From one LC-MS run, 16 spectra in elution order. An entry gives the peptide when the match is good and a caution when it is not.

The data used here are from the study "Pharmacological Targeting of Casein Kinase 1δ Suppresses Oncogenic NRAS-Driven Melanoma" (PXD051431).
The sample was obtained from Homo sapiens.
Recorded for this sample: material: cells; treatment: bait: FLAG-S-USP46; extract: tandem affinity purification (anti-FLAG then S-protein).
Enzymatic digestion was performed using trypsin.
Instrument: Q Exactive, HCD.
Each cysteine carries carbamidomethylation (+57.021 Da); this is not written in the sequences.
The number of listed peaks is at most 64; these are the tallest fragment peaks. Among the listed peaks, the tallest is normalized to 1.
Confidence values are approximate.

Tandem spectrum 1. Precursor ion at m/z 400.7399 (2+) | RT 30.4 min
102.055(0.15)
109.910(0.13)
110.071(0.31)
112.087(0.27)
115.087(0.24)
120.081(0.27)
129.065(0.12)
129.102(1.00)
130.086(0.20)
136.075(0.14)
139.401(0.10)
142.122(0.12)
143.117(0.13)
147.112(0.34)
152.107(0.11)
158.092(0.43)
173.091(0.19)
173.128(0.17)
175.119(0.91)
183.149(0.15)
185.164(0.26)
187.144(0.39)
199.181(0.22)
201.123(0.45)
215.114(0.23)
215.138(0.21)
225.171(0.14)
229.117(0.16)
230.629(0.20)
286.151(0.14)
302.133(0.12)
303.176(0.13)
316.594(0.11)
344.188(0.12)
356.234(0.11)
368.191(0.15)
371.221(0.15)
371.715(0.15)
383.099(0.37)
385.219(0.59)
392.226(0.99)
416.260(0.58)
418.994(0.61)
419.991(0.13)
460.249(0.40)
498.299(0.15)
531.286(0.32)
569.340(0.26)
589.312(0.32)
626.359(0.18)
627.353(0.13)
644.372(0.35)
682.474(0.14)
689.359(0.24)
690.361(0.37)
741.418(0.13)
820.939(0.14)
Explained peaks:
175.119,y1
303.176,y3
416.260,y4
531.286,y5
644.372,y6
385.219,b3
498.299,b4
569.340,b5
626.359,b6
158.092,y1-NH3
215.114,y2-NH3
286.151,y3-NH3
627.353,y6-NH3
368.191,b3-NH3
392.226,precursor-NH3++
112.087,imm. R-NH3
Call: RLDLAGR [probable, 90%]; or RLDIAGR [unlikely, 10%]

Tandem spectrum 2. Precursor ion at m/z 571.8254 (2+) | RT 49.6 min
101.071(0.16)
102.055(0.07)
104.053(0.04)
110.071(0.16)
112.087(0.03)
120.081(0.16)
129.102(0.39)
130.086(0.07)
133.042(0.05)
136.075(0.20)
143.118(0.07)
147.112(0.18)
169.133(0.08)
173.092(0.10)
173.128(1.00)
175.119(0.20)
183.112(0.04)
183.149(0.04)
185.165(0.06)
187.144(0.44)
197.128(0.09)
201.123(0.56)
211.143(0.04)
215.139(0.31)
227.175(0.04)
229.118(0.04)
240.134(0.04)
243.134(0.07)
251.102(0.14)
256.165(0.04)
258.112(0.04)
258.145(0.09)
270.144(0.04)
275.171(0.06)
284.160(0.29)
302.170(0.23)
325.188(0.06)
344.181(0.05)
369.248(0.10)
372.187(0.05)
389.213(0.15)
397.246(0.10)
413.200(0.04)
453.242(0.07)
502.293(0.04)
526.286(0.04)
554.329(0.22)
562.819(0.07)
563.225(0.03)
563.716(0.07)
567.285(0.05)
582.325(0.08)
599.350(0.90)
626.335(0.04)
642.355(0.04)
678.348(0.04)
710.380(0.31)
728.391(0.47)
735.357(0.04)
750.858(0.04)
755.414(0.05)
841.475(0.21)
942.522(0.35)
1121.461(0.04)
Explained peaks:
147.112,y1
275.171,y2
389.213,y3
502.293,y4
599.350,y5
728.391,y6
841.475,y7
942.522,y8
201.123,b2
302.170,b3
129.102,y1-H2O
130.086,y1-NH3
258.145,y2-NH3
372.187,y3-NH3
582.325,y5-NH3
710.380,y6-H2O
183.112,b2-H2O
284.160,b3-H2O
397.246,b4-H2O
526.286,b5-H2O
173.128,a2
562.819,precursor-H2O++
183.149,int. PL-CO
187.144,int. LT-CO
197.128,int. LT-H2O
211.143,int. PL
215.139,int. LT
243.134,int. IE
325.188,int. PLN
344.181,int. TIE
453.242,int. PLNQ
101.071,imm. Q
102.055,imm. E
Call: SLTIEPLNQK [confident, 99%]

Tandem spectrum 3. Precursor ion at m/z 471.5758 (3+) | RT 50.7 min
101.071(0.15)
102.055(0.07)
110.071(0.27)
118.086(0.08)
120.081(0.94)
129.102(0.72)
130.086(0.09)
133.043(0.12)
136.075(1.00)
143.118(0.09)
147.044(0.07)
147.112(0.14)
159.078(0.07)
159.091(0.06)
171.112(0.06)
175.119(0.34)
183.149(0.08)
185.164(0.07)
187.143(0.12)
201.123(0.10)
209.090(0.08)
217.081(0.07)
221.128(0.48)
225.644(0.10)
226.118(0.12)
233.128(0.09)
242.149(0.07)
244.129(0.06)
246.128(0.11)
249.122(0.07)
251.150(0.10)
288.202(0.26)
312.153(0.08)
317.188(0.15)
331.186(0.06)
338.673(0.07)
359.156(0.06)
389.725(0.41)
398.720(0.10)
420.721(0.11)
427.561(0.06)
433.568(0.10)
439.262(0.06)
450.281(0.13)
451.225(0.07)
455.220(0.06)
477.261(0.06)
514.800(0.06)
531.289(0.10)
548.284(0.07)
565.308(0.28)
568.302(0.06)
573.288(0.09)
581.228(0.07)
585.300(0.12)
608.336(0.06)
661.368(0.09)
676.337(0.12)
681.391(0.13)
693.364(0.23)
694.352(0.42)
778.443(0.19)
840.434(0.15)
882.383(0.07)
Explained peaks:
175.119,y1
450.281,y3
225.644,y3++
565.308,y4
693.364,y5
840.434,y6
420.721,y6++
477.261,y7++
585.300,y9++
244.129,b2
359.156,b3
573.288,b5
548.284,y4-NH3
676.337,y5-NH3
338.673,y5-NH3++
226.118,b2-H2O
101.071,imm. Q
120.081,imm. F
Call: N[Deamidated]KDTLFQDFKR [confident, 98%]

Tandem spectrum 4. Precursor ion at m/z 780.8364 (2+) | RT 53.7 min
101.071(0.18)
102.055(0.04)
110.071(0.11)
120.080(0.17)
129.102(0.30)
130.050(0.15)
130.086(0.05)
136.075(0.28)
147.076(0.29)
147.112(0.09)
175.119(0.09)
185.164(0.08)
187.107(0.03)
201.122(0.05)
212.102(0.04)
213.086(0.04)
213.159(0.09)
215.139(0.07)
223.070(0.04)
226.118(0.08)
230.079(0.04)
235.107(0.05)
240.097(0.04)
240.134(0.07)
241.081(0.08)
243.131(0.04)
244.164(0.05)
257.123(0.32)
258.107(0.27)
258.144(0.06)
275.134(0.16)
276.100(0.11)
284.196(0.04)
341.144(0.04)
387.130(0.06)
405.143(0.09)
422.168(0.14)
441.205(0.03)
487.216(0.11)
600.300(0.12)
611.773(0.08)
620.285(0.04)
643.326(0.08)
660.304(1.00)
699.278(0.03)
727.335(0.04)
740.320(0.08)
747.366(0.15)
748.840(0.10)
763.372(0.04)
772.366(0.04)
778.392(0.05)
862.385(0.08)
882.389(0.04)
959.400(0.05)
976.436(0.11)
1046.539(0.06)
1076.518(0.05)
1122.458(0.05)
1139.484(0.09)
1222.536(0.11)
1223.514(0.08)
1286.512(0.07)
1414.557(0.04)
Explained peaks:
147.076,y1
275.134,y2
422.168,y3
699.278,y5
258.144,b2
487.216,b4
600.300,b5
747.366,b6
862.385,b7
976.436,b8
1139.484,b9
1286.512,b10
130.050,y1-NH3
257.123,y2-H2O
258.107,y2-NH3
405.143,y3-NH3
1414.557,y11-H2O
240.134,b2-H2O
959.400,b8-NH3
1122.458,b9-NH3
1222.536,b10-CH4SO
101.071,imm. Q
102.055,imm. E
120.080,imm. F
136.075,imm. Y
Call: KENDLFDNYM[Oxidation]QQ [confident, 99%]

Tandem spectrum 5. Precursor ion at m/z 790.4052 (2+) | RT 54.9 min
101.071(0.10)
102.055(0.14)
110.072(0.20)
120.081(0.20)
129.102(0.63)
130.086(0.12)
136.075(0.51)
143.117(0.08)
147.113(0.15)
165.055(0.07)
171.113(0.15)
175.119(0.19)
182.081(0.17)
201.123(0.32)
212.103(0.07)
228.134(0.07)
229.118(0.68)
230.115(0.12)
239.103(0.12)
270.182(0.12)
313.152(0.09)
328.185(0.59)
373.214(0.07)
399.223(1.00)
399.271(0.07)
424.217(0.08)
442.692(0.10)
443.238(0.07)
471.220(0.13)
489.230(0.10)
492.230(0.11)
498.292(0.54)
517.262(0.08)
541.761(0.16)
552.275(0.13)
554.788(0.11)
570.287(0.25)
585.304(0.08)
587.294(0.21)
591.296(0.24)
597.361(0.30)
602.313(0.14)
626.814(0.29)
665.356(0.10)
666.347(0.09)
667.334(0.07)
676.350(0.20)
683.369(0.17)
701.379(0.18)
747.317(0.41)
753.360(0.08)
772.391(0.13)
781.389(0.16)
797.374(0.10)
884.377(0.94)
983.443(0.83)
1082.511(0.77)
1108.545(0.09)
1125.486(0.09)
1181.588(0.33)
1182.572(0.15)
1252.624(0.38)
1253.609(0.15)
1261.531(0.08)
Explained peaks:
175.119,y1
443.238,y4
587.294,y6
747.317,y7
884.377,y8
442.692,y8++
983.443,y9
492.230,y9++
1082.511,y10
541.761,y10++
1181.588,y11
591.296,y11++
1252.624,y12
626.814,y12++
676.350,y13++
229.118,b2
328.185,b3
399.223,b4
498.292,b5
597.361,b6
667.334,y13-H2O++
201.123,a2
781.389,precursor-H2O++
143.117,int. VA-CO
171.113,int. VA
212.103,int. PN
270.182,int. VAV
110.072,imm. H
Call: DLVAVVVHCGSGPNR [confident, 99%]

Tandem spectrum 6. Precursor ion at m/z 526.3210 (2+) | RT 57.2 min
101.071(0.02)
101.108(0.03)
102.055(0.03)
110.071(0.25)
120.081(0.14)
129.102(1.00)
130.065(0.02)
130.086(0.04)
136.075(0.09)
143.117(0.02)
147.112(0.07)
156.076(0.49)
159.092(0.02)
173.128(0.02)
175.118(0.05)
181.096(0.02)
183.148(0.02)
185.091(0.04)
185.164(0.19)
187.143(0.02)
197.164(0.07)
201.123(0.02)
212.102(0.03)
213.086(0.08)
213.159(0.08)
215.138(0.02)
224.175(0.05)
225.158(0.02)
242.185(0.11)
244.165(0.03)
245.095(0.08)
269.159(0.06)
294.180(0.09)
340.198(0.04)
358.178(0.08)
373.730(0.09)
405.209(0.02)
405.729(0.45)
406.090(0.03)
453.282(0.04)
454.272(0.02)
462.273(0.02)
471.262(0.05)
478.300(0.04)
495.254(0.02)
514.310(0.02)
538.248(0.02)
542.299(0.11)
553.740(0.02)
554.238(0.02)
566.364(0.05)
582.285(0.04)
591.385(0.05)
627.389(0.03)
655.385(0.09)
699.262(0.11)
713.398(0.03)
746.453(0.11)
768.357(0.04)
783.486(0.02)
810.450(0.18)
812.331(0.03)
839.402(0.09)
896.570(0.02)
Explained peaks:
156.076,y1
269.159,y2
340.198,y3
453.282,y4
566.364,y5
713.398,y6
810.450,y7
405.729,y7++
462.273,y8++
242.185,b2
783.486,b7
896.570,b8
746.453,y7-CH4SO
373.730,y7-CH4SO++
224.175,b2-H2O
225.158,b2-NH3
101.108,a1
358.178,int. LPM[Oxidation]
471.262,int. LPM[Oxidation]I
542.299,int. PM[Oxidation]ILA
655.385,int. PM[Oxidation]ILAL
110.071,imm. H
Call: KLPM[Oxidation]ILALH [confident, 99%]

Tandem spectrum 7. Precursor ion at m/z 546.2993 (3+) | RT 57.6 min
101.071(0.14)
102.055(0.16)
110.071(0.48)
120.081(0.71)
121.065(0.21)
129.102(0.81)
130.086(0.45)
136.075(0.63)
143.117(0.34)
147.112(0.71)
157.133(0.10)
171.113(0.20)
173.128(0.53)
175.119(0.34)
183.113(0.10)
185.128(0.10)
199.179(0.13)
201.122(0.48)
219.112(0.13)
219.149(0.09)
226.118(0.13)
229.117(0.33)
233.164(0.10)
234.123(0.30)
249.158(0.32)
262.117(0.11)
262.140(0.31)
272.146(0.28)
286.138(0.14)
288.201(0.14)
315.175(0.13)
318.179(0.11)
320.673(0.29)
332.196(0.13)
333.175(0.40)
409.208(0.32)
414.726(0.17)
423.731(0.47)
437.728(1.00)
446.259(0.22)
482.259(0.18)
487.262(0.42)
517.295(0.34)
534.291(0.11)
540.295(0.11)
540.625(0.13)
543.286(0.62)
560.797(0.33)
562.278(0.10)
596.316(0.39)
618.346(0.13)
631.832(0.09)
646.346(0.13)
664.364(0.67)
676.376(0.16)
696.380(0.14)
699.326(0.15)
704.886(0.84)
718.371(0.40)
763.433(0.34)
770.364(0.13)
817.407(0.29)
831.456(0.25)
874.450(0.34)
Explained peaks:
147.112,y1
262.140,y2
333.175,y3
446.259,y4
517.295,y5
664.364,y6
763.433,y7
676.376,y12++
704.886,y13++
229.117,b2
286.138,b3
543.286,b5
272.146,b5++
320.673,b6++
874.450,b8
437.728,b8++
487.262,b9++
560.797,b10++
596.316,b11++
129.102,y1-H2O
130.086,y1-NH3
201.122,a2
540.295,precursor-H2O+++
540.625,precursor-NH3+++
143.117,int. LG-CO
157.133,int. AI-CO
171.113,int. LG
185.128,int. AI
219.112,int. FA
315.175,int. GTR
318.179,int. VFA
332.196,int. FAI
110.071,imm. H
120.081,imm. F
Call: [Formyl]-SLGTRPPHVFAIADK [likely, 80%]; or S[Formyl]LGTRPPHVFAIADK [unlikely, 5%]

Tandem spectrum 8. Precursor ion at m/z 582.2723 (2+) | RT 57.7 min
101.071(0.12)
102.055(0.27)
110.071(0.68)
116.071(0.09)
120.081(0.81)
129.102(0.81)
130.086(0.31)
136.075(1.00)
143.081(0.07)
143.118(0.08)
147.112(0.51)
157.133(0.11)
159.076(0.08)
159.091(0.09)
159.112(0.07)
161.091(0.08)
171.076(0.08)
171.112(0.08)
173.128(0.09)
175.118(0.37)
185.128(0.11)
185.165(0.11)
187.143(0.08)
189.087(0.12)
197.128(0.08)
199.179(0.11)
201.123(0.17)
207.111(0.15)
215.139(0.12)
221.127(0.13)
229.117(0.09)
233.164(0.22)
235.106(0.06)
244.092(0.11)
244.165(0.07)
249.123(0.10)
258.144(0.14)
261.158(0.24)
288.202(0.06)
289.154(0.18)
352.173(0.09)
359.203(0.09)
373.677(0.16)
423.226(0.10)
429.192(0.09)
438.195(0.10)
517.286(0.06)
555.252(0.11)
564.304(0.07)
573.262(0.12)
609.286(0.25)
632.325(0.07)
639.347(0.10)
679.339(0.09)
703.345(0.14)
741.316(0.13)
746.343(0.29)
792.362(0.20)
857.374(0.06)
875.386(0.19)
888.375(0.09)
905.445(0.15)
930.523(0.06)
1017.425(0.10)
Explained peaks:
147.112,y1
423.226,y3
609.286,y5
746.343,y6
373.677,y6++
875.386,y7
438.195,y7++
289.154,b2
555.252,b4
741.316,b6
888.375,b7
1017.425,b8
129.102,y1-H2O
130.086,y1-NH3
258.144,y2-H2O
857.374,y7-H2O
429.192,y7-H2O++
261.158,a2
573.262,precursor-H2O++
102.055,imm. E
110.071,imm. H
120.081,imm. F
Call: [Formyl]-FIEHGEFEK [likely, 70%]

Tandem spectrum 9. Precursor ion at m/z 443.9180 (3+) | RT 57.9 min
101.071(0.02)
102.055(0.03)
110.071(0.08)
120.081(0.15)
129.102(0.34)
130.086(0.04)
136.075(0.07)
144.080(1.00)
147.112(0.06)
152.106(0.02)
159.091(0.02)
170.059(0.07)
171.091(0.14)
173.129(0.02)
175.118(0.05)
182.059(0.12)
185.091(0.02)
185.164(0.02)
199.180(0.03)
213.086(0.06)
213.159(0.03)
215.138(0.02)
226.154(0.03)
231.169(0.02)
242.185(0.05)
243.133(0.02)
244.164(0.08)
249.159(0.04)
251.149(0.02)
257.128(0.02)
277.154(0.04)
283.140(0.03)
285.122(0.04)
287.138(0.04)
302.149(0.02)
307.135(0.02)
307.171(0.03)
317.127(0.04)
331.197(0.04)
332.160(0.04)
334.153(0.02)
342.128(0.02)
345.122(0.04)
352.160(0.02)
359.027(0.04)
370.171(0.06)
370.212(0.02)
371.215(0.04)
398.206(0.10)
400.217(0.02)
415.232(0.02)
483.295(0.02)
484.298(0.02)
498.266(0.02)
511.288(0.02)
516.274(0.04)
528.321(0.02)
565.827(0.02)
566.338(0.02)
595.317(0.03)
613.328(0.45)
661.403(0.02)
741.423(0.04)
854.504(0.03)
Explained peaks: nothing assigned
Call: unknown

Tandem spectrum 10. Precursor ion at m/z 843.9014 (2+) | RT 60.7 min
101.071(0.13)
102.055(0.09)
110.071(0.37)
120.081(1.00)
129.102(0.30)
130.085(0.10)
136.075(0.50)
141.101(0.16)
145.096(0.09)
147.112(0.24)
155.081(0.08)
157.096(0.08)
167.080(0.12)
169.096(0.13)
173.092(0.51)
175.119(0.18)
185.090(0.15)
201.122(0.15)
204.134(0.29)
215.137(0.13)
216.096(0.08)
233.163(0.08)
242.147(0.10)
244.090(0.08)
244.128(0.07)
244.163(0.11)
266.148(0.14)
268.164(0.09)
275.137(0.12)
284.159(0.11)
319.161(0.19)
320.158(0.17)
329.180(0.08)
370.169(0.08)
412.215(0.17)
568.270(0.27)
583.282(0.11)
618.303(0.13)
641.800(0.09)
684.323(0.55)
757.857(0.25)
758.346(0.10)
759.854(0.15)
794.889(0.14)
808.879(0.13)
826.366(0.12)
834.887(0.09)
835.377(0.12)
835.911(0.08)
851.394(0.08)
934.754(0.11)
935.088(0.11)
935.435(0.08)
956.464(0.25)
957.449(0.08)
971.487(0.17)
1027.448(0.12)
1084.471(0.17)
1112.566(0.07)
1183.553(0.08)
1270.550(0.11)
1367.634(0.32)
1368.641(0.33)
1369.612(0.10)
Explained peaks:
370.169,y3
1084.471,y9
1183.553,y10
1367.634,y12
684.323,y12++
757.857,y13++
173.092,b2
320.158,b3
583.282,y10-H2O++
155.081,b2-H2O
145.096,a2
834.887,precursor-H2O++
835.377,precursor-NH3++
266.148,int. PSV-H2O
284.159,int. PSV
329.180,int. INT
412.215,int. PSVQ
101.071,imm. Q
102.055,imm. E
110.071,imm. H
120.081,imm. F
1368.641,y12 isotope
Call: TAFPSVQINTEEHVD [likely, 65%]

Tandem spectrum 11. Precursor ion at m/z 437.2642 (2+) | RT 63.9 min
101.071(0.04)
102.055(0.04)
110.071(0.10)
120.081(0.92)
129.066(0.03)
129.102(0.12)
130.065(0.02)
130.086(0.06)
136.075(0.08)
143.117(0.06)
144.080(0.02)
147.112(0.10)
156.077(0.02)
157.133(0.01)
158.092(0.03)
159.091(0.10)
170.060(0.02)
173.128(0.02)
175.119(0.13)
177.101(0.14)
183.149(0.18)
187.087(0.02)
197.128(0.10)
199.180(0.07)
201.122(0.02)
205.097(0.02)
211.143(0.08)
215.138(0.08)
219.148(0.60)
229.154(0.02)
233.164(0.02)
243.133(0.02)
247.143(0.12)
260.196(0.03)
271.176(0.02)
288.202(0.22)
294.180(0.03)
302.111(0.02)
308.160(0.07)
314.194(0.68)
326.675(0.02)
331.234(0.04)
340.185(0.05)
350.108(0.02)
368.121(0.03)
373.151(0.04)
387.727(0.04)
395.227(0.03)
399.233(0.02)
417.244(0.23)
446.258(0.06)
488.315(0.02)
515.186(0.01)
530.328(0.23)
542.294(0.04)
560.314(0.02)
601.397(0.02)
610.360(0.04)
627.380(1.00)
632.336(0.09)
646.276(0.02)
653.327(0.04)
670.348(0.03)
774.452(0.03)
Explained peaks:
175.119,y1
288.202,y2
417.244,y3
530.328,y4
627.380,y5
314.194,y5++
774.452,y6
387.727,y6++
247.143,b2
158.092,y1-NH3
271.176,y2-NH3
399.233,y3-H2O
610.360,y5-NH3
219.148,a2
183.149,int. PL-CO
211.143,int. PL
215.138,int. LE-CO
243.133,int. LE
340.185,int. PLE
102.055,imm. E
120.081,imm. F
Call: VFPLELR [confident, 99%]

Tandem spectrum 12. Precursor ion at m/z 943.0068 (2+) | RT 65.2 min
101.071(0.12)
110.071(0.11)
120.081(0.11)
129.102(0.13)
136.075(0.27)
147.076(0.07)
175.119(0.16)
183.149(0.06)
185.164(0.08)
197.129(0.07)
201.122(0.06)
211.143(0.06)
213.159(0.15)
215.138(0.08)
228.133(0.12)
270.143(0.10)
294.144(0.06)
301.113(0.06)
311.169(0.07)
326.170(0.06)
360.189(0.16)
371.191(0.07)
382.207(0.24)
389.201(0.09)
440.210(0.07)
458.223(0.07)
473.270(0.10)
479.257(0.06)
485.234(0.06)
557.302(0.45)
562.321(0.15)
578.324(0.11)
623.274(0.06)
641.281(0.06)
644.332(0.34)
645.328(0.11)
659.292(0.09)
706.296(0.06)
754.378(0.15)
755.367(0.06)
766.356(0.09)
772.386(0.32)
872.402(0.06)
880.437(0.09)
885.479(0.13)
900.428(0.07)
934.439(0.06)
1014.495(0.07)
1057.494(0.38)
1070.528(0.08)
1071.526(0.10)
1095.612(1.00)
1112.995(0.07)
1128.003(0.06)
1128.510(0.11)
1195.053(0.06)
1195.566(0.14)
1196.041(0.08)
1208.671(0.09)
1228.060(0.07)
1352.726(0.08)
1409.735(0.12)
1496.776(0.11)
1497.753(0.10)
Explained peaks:
175.119,y1
557.302,y5
644.332,y6
772.386,y7
885.479,y8
1095.612,y10
389.201,b4
754.378,y7-H2O
755.367,y7-NH3
270.143,b3-H2O
371.191,b4-H2O
458.223,b5-H2O
659.292,b8-H2O
147.076,a2
101.071,imm. Q
Call: SSLTSGGSLPLLQSPPSTR [probable, 90%]

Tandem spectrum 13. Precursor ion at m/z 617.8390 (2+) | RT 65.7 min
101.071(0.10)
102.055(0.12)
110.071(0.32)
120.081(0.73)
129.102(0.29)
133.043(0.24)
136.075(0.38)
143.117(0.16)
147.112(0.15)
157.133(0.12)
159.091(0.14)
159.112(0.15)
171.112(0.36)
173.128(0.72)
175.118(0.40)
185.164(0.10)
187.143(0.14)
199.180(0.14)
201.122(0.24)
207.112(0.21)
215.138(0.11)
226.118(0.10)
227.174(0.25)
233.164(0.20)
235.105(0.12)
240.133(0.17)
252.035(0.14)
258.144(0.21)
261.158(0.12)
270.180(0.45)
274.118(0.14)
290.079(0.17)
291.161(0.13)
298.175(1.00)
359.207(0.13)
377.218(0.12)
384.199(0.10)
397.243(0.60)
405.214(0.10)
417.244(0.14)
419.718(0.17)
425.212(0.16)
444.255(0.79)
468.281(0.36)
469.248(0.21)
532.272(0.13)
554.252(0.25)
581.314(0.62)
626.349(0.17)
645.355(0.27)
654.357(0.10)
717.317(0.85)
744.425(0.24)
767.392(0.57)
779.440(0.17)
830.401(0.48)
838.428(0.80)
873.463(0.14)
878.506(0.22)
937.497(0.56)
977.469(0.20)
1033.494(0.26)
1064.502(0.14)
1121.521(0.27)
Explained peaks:
175.118,y1
444.255,y4
581.314,y5
291.161,y5++
767.392,y6
384.199,y6++
838.428,y7
419.718,y7++
937.497,y8
469.248,y8++
298.175,b3
397.243,b4
468.281,b5
654.357,b6
270.180,a3
143.117,int. GI-CO
171.112,int. GI
110.071,imm. H
159.091,imm. W
Call: [Formyl]-VGIVAWHPTAR [probable, 90%]

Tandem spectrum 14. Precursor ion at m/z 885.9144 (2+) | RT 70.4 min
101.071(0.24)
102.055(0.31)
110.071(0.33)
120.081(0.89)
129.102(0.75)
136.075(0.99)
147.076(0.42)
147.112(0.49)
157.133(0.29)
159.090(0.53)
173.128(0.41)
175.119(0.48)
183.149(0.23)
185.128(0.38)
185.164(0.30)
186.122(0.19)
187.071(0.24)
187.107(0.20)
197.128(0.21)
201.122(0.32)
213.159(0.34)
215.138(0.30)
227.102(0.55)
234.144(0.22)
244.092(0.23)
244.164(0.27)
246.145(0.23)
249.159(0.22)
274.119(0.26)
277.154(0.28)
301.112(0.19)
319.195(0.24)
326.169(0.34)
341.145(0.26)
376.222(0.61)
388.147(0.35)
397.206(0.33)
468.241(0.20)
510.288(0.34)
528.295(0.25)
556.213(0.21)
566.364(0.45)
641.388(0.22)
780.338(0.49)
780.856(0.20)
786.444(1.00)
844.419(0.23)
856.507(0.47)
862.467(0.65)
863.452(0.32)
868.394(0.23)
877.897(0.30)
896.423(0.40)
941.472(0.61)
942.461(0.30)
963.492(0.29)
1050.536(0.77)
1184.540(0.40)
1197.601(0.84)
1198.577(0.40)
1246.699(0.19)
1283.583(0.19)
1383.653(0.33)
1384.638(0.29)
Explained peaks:
147.112,y1
319.195,y3
862.467,y8
963.492,y9
1050.536,y10
1197.601,y11
1383.653,y12
187.071,b2
301.112,b3
388.147,b4
129.102,y1-H2O
556.213,b5-H2O
102.055,imm. E
120.081,imm. F
159.090,imm. W
Call: GENSWFSTQ[Deamidated]VDTVATK [probable, 90%]

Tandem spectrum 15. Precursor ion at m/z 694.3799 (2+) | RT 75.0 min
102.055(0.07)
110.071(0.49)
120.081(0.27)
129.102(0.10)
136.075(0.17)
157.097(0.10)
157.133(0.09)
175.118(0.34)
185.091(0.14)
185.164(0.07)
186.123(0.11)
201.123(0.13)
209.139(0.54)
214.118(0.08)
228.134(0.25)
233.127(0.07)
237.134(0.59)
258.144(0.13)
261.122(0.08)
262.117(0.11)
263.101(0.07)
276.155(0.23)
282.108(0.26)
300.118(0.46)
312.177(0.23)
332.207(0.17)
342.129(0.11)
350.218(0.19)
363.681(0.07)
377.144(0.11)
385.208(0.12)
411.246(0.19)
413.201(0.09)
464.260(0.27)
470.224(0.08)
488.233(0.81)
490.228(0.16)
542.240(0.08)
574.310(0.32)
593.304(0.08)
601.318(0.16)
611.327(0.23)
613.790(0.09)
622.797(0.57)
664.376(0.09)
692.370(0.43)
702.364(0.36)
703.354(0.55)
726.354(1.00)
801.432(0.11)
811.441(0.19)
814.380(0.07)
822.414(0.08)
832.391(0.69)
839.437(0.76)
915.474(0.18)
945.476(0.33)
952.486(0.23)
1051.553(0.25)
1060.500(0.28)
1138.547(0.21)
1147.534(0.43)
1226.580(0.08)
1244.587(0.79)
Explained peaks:
276.155,y2
488.233,y4
601.318,y5
702.364,y6
801.432,y7
915.474,y8
261.122,b2
129.102,y1-H2O
258.144,y2-H2O
470.224,y4-H2O
233.127,a2
102.055,imm. E
136.075,imm. Y
Call: PYVINVTLPDEK [probable, 90%]

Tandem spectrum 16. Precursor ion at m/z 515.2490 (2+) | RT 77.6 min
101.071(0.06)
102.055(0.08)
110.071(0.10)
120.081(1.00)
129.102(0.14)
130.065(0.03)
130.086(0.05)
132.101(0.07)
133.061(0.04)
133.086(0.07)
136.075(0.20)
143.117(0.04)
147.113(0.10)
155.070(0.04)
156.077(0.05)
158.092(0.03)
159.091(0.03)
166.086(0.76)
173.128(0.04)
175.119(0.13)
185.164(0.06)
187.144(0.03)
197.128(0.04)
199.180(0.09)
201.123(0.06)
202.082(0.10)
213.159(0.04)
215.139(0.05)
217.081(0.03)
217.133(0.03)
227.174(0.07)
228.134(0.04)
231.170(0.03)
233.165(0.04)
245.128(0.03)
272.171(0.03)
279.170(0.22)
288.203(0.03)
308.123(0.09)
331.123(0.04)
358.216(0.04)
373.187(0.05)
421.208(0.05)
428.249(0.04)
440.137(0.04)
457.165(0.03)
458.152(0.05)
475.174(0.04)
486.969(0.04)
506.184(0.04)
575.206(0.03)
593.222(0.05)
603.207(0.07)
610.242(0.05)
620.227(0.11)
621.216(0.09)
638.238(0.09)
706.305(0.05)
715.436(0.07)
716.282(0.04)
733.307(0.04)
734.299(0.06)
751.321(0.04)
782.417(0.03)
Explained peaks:
166.086,y1
279.170,y2
202.082,b2
331.123,b3
475.174,b5
638.238,b6
751.321,b7
457.165,b5-H2O
458.152,b5-NH3
620.227,b6-H2O
621.216,b6-NH3
733.307,b7-H2O
734.299,b7-NH3
610.242,a6
199.180,int. IL-CO
217.081,int. SE
227.174,int. IL
308.123,int. SGY
421.208,int. SGYI
102.055,imm. E
120.081,imm. F
136.075,imm. Y
Call: NSESGYILF [confident, 99%]